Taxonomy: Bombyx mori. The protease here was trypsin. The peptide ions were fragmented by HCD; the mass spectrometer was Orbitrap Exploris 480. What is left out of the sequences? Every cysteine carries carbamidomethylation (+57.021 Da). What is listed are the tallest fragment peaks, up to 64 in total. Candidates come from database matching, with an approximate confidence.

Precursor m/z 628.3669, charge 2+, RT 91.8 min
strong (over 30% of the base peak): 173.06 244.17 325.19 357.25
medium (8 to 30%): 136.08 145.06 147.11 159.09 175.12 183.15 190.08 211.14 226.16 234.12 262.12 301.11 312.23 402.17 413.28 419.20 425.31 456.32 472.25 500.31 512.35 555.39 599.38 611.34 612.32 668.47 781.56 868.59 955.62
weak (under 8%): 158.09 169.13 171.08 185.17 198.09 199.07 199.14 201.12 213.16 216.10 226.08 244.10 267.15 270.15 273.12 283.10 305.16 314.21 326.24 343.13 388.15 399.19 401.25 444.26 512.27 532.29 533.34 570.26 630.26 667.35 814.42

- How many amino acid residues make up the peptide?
  The peptide is 12 residues long.

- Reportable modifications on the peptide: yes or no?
  Nope.

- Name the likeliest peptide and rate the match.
  GDQSSLIVVLPK (prob. 99%)

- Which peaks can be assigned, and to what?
  y(2)	244.17
y(3)	357.25
b(2)	173.06
y(5)	555.39
y(6)	668.47
y(1)	147.11
y(9)	955.62
y(8)	868.59
int LP	211.14
int LP-CO	183.15
y(4)	456.32
a(2)	145.06
int IVV	312.23
y(7)	781.56
b(3)	301.11
y(2)-H2O	226.16
int SLIV	413.28
int LIVV	425.31
int QS	216.10
int IV	213.16
int LIV	326.24
y(10)-H2O²⁺	533.34
int QS-H2O	198.09
b(4)	388.15
b(3)-H2O	283.10
int SLI	314.21
int IV-CO	185.17
b(6)-H2O	570.26
int SL	201.12
a(3)	273.12
int VV	199.14

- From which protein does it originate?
  Antichymotrypsin-2 (P80034), residues 226 to 237 (not unique: other genes encoding it, 5).